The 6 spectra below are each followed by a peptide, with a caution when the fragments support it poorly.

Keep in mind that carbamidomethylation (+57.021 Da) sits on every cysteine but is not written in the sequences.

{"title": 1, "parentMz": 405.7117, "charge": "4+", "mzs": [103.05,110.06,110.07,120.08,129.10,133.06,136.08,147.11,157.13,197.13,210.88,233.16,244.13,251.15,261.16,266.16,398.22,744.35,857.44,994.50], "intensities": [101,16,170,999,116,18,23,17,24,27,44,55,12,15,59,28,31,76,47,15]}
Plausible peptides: none found

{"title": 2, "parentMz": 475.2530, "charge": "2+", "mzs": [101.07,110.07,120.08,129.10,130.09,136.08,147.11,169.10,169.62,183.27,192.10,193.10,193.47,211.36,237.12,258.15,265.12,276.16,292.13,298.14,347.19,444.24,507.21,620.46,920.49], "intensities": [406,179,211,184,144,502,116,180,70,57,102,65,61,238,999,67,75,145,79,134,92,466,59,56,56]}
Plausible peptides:
* TYQLPAEK, probable, 90%
Fragment annotation: 147.11 is y1+; 276.16 is y2+; 347.19 is y3+; 444.24 is y4+; 265.12 is b2+; 129.10 is y1-H2O+; 130.09 is y1-NH3+; 258.15 is y2-H2O+; 237.12 is a2+; 169.10 is internal PA; 298.14 is internal PAE; 101.07 is immonium Q; 136.08 is immonium Y

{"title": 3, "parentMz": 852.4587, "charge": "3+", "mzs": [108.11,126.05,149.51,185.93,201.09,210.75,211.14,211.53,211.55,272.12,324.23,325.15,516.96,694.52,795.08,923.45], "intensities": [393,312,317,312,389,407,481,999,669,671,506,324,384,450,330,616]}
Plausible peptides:
* EAAALPLLLTPSLDNLGEAYVQEK, possible, 60%
Fragment annotation: 923.45 is y8+; 201.09 is b2+; 272.12 is b3+; 325.15 is b4-H2O+; 324.23 is internal LPL

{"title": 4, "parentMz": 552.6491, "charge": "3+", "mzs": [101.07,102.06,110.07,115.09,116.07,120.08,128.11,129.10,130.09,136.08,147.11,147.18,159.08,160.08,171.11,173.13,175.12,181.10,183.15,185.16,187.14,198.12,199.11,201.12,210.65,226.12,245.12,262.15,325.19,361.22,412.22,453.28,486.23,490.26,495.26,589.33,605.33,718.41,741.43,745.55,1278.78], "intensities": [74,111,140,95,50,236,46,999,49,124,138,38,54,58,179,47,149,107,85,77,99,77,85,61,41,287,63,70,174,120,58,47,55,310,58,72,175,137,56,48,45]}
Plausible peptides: no peptide assigned

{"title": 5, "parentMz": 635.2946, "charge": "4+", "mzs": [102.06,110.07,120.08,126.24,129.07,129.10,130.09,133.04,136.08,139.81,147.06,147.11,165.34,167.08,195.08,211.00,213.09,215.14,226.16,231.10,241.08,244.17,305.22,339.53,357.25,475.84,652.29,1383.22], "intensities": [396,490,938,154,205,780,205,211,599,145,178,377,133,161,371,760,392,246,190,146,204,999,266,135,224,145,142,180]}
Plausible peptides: no reliable match

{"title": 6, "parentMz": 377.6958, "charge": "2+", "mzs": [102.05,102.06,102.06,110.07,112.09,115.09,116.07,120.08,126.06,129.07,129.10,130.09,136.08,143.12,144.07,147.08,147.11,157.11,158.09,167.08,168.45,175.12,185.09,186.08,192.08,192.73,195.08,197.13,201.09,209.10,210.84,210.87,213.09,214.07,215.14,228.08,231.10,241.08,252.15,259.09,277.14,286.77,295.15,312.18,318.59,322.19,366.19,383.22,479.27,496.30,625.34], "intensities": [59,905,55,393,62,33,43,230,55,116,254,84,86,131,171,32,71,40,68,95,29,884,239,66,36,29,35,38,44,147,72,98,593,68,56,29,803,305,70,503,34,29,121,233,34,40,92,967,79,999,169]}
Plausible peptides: unknown

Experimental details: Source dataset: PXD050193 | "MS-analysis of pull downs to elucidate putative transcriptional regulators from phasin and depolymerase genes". The sample analysed here came from Cupriavidus necator H16. Promoter pull-down assays with crude protein extracts of a Ralstonia eutropha (Cupriavidus necator) H16-derived PHA copolymer-producing strain were used to find putative transcriptional regulators of the phasin gene phaP1 and the depolymerase genes phaZ3 and phaZ5. Extracts came from the growth phase (24 h, basal PHA) and the PHA-accumulation phase (72 h) on canola oil. Biotinylated promoter DNA on streptavidin magnetic beads pulled down proteins from French-press lysates. Eluates were separated by SDS-PAGE, then in-gel reduced, alkylated and trypsin-digested, and desalted on C18 StageTips. Analysis used a 50 cm C18 nanoLC column on a Q Exactive HF, DDA top10 HCD. The peptides come from proteins digested with trypsin. MS instrument: Q Exactive HF. Fragment m/z values are singly charged equivalents where a charge could be assigned, and as recorded otherwise.